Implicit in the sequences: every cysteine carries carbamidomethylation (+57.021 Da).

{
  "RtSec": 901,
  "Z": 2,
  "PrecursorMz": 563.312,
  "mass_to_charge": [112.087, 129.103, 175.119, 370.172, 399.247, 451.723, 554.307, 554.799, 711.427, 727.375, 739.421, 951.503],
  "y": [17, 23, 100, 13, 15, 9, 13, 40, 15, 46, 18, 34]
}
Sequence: NKRPSGVPDR (leaning)
Labelled peaks:
112.087  imm(R-NH3)
175.119  y1
370.172  y3-NH3
399.247  b3
554.307  p-H2O++
554.799  p-NH3++
711.427  a7
727.375  y7
739.421  b7
951.503  b9

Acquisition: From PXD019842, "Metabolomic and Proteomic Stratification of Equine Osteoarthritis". Sample: Equus caballus. Sample conditions: material: synovial fluid; extract: native (no depletion). For digestion, trypsin was used. The instrument used was Q Exactive.